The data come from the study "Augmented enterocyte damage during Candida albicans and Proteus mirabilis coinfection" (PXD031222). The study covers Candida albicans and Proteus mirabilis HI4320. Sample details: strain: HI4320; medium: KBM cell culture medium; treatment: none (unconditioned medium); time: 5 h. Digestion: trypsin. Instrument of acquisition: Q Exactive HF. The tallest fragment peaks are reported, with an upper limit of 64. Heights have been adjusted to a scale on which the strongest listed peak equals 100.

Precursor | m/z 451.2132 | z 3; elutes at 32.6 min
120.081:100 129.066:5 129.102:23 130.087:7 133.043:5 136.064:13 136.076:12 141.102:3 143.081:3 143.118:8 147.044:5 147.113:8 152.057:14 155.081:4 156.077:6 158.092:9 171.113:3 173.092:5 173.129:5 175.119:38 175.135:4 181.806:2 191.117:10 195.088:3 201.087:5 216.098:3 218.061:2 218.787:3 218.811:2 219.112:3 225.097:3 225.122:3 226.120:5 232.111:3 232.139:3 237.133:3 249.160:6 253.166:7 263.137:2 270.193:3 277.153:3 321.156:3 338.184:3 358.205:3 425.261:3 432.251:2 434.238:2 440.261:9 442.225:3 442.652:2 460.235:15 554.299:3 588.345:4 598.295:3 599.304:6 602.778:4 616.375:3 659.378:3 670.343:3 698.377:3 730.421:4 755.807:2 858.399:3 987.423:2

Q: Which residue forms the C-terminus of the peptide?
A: R (arginine).

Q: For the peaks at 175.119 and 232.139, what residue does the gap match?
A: Here the gap is 57.020, a match for glycine (G) with its residue mass of 57.021.

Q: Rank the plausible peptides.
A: {"FAEEC[Carbamidomethyl]VRPMGR": 0.99}

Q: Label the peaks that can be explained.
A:
120.081 → Imm-F
133.043 → Imm-C(cam)
158.092 → y1-NH3
173.092 → int. AE-CO
175.119 → y1
191.117 → a2
201.087 → int. AE
219.112 → b2
232.139 → y2
358.205 → y6++
442.225 → y4-H2O
460.235 → y4
599.304 → y5-NH3
602.778 → y10++
698.377 → y6-NH3
858.399 → y7-NH3

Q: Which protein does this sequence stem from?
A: DNA gyrase subunit A (gyrA, B4EZ29, Proteus mirabilis), residues 707 to 717.